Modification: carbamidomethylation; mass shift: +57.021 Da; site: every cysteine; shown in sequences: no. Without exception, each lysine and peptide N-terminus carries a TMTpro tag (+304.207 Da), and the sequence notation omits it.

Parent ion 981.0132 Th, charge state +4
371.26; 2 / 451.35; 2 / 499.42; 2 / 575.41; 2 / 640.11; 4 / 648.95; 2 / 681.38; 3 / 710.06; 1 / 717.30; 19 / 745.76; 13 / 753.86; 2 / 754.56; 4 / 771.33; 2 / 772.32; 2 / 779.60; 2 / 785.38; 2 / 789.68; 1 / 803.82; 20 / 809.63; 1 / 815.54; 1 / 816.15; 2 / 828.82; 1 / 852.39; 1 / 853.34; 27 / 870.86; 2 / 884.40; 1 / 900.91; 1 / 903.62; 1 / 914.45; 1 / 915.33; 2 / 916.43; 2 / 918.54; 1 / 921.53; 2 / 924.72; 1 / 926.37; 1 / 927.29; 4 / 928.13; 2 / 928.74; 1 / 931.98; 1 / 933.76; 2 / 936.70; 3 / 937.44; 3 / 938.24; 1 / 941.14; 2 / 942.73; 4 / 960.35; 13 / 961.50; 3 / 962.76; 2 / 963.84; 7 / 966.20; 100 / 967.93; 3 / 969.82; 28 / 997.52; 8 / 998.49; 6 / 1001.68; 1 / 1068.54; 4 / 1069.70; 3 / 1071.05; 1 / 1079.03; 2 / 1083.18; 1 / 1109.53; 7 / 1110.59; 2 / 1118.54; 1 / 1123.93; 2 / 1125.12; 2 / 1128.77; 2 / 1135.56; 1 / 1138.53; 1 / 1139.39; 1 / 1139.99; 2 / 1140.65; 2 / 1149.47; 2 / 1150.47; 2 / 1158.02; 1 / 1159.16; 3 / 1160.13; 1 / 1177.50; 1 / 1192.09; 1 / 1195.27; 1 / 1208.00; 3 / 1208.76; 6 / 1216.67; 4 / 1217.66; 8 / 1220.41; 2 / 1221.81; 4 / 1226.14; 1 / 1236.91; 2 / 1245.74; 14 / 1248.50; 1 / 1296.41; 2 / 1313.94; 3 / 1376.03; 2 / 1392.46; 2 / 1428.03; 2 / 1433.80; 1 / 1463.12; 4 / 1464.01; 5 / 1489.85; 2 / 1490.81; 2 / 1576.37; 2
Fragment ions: y7 (771.33), y9 (997.52), y9(2+) (499.42), y10 (1068.54), y14(2+) (717.30), y15 (1489.85), y15(2+) (745.76), b11(2+) (753.86), b13(2+) (853.34), b15(2+) (966.20), b20(2+) (1216.67), b4-H2O (681.38), b12(2+) or b13-H3PO4(2+) (803.82), y9 13C (998.49), y10 13C (1069.70), y15 13C (1490.81)
ID: HASVPATFT[Phospho]PIVVPEPAM[Oxidation]SVGPPVAAPEPVGFPVR, 0.50; HAS[Phospho]VPATFTPIVVPEPAM[Oxidation]SVGPPVAAPEPVGFPVR, 0.30; HASVPAT[Phospho]FTPIVVPEPAM[Oxidation]SVGPPVAAPEPVGFPVR, 0.15
The doubt is over which residue is modified.
From protein: Rho guanine nucleotide exchange factor 17 (Arhgef17, Q80U35); Location: 951-985; Protein's organism: Mus musculus

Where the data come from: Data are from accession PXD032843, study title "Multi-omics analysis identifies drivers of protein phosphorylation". Organism: Mus musculus. Proteins were subjected to digestion with trypsin. Acquired with CID fragmentation. Fragments were measured at unit resolution, so match them within 0.5 m/z.